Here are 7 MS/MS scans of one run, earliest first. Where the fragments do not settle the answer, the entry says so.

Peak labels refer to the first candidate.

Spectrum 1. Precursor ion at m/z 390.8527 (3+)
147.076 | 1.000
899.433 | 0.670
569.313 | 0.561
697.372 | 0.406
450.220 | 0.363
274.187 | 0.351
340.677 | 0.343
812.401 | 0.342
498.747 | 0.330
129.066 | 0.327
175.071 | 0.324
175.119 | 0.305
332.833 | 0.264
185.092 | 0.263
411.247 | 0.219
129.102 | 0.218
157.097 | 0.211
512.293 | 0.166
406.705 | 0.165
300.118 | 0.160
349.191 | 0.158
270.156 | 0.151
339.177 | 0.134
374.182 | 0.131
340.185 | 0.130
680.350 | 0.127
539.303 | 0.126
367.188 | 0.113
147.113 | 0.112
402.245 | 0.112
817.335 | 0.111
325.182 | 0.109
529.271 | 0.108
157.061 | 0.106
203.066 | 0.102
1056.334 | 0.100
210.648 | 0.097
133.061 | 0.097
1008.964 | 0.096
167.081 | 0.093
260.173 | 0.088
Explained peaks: 175.119 [y1 +R], 274.187 [y2 +V], 411.247 [y3 +H], 512.293 [y4 +T], 569.313 [y5 +G], 697.372 [y6 +Q], 349.191 [y6 2+], 812.401 [y7 +D], 406.705 [y7 2+], 899.433 [y8 +S], 450.220 [y8 2+], 498.747 [y9 2+ +P], 332.833 [y9 3+], 175.071 [b2 +SS], 680.350 [y6-NH3], 340.185 [y6-H2O 2+], 340.677 [y6-NH3 2+], 157.061 [b2-H2O], 147.076 [a2], 157.097 [internal SP-CO], 167.081 [internal SP-H2O], 185.092 [internal SP], 203.066 [internal SD], 300.118 [internal PSD]
Potential peptides:
1. SSPSDQGTHVR: very high, 99%
Monoisotopic mass: 1169.5425 Da
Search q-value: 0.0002
Order taken from the database: none

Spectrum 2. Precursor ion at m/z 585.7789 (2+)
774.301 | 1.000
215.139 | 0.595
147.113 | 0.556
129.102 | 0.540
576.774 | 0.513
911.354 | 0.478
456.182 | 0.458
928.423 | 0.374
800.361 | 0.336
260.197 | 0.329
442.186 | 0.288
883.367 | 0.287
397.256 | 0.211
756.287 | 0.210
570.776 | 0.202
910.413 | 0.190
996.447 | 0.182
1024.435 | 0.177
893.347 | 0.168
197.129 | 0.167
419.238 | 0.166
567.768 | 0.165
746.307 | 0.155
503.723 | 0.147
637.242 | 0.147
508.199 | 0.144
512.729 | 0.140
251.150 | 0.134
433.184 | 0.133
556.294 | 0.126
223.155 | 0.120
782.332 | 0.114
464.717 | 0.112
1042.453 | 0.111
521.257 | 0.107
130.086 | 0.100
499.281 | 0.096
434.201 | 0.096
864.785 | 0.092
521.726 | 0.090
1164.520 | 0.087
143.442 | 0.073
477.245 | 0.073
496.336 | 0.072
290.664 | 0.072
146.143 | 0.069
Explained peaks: 147.113 [y1 +K], 260.197 [y2 +L], 397.256 [y3 +H], 800.361 [y6 +D(na)EH], 928.423 [y7 +Q], 464.717 [y7 2+], 521.257 [y8 2+ +L], 508.199 [b4], 637.242 [b5 +E], 774.301 [b6 +H], 911.354 [b7 +H], 456.182 [b7 2+], 1024.435 [b8 +L], 512.729 [b8 2+], 129.102 [y1-H2O], 130.086 [y1-NH3], 910.413 [y7-H2O], 756.287 [b6-H2O], 893.347 [b7-H2O], 503.723 [b8-H2O 2+], 215.139 [a2], 746.307 [a6], 883.367 [a7], 996.447 [a8], 576.774 [precursor-H2O 2+], 223.155 [internal HL-CO], 251.150 [internal HL]
Potential peptides:
1. ELQDEHHLK plus a sodium ion in place of a proton (+21.982 Da), site not determined: high, 90%

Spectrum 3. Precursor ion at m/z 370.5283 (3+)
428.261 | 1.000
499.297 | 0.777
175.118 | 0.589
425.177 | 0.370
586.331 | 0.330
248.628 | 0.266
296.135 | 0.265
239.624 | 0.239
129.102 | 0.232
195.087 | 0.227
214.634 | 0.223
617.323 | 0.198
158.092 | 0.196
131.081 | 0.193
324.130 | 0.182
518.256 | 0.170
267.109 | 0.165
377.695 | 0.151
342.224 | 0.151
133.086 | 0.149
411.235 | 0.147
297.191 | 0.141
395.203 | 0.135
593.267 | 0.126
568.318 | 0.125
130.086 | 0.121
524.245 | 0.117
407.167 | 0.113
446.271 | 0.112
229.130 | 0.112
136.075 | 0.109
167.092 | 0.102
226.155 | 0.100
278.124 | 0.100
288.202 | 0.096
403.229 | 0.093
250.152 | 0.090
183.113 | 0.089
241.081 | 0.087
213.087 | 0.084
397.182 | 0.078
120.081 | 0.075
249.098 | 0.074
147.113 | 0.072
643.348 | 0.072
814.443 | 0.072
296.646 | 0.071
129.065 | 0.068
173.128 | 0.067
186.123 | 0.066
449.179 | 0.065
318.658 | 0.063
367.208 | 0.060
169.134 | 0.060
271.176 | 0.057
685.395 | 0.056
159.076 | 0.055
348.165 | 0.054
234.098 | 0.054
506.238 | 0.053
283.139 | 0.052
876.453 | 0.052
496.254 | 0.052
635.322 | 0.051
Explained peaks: 175.118 [y1 +R], 288.202 [y2 +I], 186.123 [y3 2+ +T(-h2o)], 428.261 [y4 +G], 214.634 [y4 2+], 499.297 [y5 +A], 250.152 [y5 2+], 586.331 [y6 +S], 685.395 [y7 +V], 814.443 [y8 +E], 159.076 [b2 +TG], 296.135 [b3 +H], 425.177 [b4 +E], 524.245 [b5 +V], 158.092 [y1-NH3], 271.176 [y2-NH3], 411.235 [y4-NH3], 568.318 [y6-H2O], 496.254 [y10-NH3 2+], 278.124 [b3-H2O], 407.167 [b4-H2O], 506.238 [b5-H2O], 593.267 [b6-H2O], 131.081 [a2], 397.182 [a4], 129.065 [internal AG], 167.092 [internal GH-CO], 195.087 [internal GH], 249.098 [internal HE-H2O], 267.109 [internal HE], 324.130 [internal GHE]
Potential peptides:
1. TGHEVSAGT(-h2o)IR: high, 90%
Monoisotopic mass: 1108.5625 Da
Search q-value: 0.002
Order taken from the database: T1-G2

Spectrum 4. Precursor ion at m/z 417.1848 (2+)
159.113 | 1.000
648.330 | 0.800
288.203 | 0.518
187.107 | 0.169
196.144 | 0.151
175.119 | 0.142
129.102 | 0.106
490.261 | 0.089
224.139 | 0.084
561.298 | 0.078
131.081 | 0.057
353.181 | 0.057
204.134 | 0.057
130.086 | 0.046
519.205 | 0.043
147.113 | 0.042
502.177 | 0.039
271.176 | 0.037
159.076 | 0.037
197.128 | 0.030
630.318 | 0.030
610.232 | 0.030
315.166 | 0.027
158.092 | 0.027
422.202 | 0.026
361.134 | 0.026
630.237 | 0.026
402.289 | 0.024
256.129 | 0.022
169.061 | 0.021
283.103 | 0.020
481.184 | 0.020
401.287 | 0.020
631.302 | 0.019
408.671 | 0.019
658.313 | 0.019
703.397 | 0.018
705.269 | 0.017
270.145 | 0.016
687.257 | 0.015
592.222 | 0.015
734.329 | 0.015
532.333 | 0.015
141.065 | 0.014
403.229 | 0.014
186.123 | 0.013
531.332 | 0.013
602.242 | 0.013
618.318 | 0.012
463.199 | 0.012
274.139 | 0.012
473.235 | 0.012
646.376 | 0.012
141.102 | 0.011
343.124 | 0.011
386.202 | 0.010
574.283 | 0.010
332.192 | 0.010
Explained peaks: nothing assigned
Potential peptides: no peptide assigned

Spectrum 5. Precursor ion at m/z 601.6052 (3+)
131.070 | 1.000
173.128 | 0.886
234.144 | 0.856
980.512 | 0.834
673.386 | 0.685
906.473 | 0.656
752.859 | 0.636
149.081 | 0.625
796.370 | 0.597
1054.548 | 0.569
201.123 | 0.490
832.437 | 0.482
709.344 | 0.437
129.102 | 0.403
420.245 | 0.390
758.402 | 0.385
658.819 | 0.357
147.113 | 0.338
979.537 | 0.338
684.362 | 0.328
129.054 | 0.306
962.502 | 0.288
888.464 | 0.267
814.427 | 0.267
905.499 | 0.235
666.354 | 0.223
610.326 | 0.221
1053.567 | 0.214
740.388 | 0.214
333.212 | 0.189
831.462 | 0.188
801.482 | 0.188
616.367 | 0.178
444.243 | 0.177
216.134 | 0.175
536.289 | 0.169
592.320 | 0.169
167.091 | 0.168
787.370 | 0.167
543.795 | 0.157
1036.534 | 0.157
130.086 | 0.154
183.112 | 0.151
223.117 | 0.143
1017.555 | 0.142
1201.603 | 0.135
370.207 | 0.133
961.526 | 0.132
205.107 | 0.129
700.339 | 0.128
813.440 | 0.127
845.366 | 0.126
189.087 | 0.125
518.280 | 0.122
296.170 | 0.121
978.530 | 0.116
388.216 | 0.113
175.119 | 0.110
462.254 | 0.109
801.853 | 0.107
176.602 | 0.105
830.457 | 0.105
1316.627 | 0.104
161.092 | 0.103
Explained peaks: 147.113 [y1 +K], 234.144 [y2 +S], 333.212 [y3 +V], 420.245 [y4 +S], 616.367 [y6 +PV], 673.386 [y7 +G], 801.482 [y8 +K], 1017.555 [y10 +SE], 801.853 [y15 2+], 845.366 [y16 2+ +S], 201.123 [b2 +LS], 129.102 [y1-H2O], 130.086 [y1-NH3], 216.134 [y2-H2O], 543.795 [y11-H3PO4 2+], 1201.603 [y12-H3PO4], 1316.627 [y13-H3PO4], 658.819 [y13-H3PO4 2+], 709.344 [y14-H3PO4 2+], 752.859 [y15-H3PO4 2+], 796.370 [y16-H3PO4 2+], 183.112 [b2-H2O], 173.128 [a2], 161.092 [internal ST-CO], 189.087 [internal ST]
Potential peptides:
1. LSSTDDS(ph)SEKGPVSVSK: high, 90%
2. LSSTDDSS(ph)EKGPVSVSK: very low, 5%
These differ only in where the modification sits.
Monoisotopic mass: 1801.7983 Da
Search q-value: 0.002
Order taken from the database: S3-S7, S8-E9, P12-V13

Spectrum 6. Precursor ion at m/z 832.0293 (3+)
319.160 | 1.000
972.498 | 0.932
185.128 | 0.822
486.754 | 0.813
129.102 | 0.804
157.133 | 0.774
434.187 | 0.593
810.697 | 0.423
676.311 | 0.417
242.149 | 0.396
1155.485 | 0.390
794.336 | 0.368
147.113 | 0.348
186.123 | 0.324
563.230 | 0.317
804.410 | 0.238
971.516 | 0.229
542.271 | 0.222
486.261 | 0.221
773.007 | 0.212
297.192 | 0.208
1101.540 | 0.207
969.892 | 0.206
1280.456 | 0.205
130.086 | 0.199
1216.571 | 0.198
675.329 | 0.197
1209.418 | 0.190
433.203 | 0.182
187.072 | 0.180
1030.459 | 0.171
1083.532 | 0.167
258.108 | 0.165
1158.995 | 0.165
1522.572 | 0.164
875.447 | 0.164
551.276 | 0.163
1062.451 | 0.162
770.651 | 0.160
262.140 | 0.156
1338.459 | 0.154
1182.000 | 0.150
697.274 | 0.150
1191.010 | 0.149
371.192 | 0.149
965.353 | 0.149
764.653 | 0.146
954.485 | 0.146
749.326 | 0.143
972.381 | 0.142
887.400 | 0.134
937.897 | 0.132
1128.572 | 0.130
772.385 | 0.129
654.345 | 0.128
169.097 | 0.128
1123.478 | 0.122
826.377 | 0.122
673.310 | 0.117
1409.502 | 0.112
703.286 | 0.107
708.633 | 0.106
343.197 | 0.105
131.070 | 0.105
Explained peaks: 147.113 [y1 +K], 262.140 [y2 +D], 319.160 [y3 +G], 434.187 [y4 +N(deam)], 563.230 [y5 +E], 676.311 [y6 +L], 804.410 [y7 +K], 875.447 [y8 +A], 972.498 [y9 +P], 486.754 [y9 2+], 1101.540 [y10 +E], 551.276 [y10 2+], 1216.571 [y11 +D], 673.310 [y12 2+ +E], 969.892 [y17 2+], 1062.451 [y19 2+ +GK], 1155.485 [y21 2+ +GE], 770.651 [y21 3+], 1191.010 [y22 2+ +A], 794.336 [y22 3+], 185.128 [b2 +IA], 242.149 [b3 +G], 371.192 [b4 +E], 772.385 [b8], 697.274 [b13 2+], 1522.572 [b14 +E], 129.102 [y1-H2O], 130.086 [y1-NH3], 954.485 [y9-H2O], 1083.532 [y10-H2O], 542.271 [y10-H2O 2+], 937.897 [y17-CH4SO 2+], 1123.478 [y21-CH4SO 2+], 1158.995 [y22-CH4SO 2+], 1182.000 [y22-H2O 2+], 157.133 [a2], 343.197 [a4], 810.697 [precursor-CH4SO 3+], 169.097 [internal PA], 186.123 [internal GK], 187.072 [internal GE], 258.108 [internal AGE], 297.192 [internal PAK], 654.345 [internal PAKLEN(deam)]
Potential peptides:
1. IAGEGKTDDM(ox)DEDEPAKLEN(deam)GDK: very high, 98%
Monoisotopic mass: 2493.0701 Da
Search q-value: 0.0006
Order taken from the database: G5-K6, T7-D8, D9-D11

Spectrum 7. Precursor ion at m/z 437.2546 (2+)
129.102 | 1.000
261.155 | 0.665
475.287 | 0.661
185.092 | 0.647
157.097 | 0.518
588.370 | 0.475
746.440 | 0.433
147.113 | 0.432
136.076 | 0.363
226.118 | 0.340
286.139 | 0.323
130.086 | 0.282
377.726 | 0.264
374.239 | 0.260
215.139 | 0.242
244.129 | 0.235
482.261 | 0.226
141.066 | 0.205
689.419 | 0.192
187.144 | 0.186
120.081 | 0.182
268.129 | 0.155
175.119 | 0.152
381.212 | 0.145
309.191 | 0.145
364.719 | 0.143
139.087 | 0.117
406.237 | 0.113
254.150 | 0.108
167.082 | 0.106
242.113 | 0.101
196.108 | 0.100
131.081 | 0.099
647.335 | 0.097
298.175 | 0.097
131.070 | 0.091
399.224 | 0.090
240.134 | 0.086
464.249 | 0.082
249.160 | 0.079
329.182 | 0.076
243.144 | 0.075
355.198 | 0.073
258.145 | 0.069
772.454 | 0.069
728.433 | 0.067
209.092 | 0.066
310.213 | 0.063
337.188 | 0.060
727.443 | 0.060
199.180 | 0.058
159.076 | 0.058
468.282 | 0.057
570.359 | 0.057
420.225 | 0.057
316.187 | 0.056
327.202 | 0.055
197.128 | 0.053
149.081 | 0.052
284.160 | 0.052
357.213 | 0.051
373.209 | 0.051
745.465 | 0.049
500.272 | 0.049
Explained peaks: 147.113 [y1 +K], 261.155 [y2 +N], 374.239 [y3 +L], 475.287 [y4 +T], 588.370 [y5 +L], 689.419 [y6 +T], 746.440 [y7 +G], 185.092 [b2 +(+26)-TG], 286.139 [b3 +T], 399.224 [b4 +L], 500.272 [b5 +T], 129.102 [y1-H2O], 130.086 [y1-NH3], 243.144 [y2-H2O], 244.129 [y2-NH3], 357.213 [y3-NH3], 570.359 [y5-H2O], 728.433 [y7-H2O], 364.719 [y7-H2O 2+], 167.082 [b2-H2O], 268.129 [b3-H2O], 381.212 [b4-H2O], 482.261 [b5-H2O], 157.097 [a2], 258.145 [a3], 131.081 [internal GT-CO], 141.066 [internal GT-H2O], 159.076 [internal GT], 187.144 [internal TL-CO], 197.128 [internal TL-H2O], 215.139 [internal TL], 298.175 [internal TLT-H2O], 316.187 [internal TLT], 329.182 [internal TLN], 373.209 [internal GTLT]
Potential peptides:
1. (+26)-TGTLTLNK: high, 90%
Monoisotopic mass: 872.4967 Da
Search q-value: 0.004
Order taken from the database: none

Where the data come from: Sample organism: Marchantia polymorpha. Protease: trypsin. The mass spectrometer used was Orbitrap Exploris 480, with HCD as the fragmentation method.